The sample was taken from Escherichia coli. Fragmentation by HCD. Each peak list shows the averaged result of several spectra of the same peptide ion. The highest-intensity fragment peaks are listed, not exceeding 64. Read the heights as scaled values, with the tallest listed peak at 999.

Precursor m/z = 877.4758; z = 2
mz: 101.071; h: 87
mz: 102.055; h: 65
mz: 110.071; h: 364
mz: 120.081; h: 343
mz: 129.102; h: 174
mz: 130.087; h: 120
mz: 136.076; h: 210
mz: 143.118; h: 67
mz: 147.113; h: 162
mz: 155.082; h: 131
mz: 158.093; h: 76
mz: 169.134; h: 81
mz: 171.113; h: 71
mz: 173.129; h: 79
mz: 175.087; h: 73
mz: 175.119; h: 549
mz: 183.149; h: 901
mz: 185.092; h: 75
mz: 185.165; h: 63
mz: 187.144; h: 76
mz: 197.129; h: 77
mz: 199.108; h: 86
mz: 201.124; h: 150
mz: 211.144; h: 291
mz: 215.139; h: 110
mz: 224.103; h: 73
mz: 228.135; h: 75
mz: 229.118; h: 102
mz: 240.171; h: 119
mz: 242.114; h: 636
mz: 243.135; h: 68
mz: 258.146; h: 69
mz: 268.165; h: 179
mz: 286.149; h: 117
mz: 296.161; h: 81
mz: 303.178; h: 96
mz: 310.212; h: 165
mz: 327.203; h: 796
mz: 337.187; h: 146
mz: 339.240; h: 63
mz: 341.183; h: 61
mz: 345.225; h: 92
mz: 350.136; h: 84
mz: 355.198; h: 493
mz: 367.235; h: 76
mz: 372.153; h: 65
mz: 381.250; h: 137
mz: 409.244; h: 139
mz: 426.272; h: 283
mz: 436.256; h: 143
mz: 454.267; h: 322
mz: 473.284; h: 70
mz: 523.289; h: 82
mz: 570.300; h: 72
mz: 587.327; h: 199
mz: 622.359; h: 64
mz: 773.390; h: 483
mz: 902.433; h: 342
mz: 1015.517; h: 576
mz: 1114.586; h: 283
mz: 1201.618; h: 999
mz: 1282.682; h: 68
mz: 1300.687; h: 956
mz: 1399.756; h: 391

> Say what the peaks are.
y11 = 1201.618 | y12 = 1300.687 | internal PI-CO = 183.149 | a4 = 327.203 | b3 = 242.114 | y9 = 1015.517 | y1 = 175.119 | b4 = 355.198 | y7 = 773.390 | y13 = 1399.756 | y8 = 902.433 | b5 = 454.267 | internal PI = 211.144 | y10 = 1114.586 | a5 = 426.272 | y5 = 587.327 | internal GPI = 268.165 | internal PIV = 310.212 | b4-H2O = 337.187 | b5-H2O = 436.256 | internal GP = 155.082 | y2-NH3 = 286.149 | internal LE-CO = 215.139 | y2 = 303.178 | imm Q = 101.071 | y1-NH3 = 158.093 | internal GPIV = 367.235 | internal VQ = 228.135 | b3-H2O = 224.103 | y5-NH3 = 570.300 | internal AV = 171.113 | y4 = 473.284 | y12-H2O = 1282.682 | internal LE = 243.135 | internal AV-CO = 143.118 | imm E = 102.055 | internal GENA = 372.153 | b7-H2O = 622.359

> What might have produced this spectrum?
SGPIVVSVLEGENAVQR - 99%

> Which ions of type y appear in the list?
y1, y2, y4, y5, y7, y8, y9, y10, y11, y12 and y13.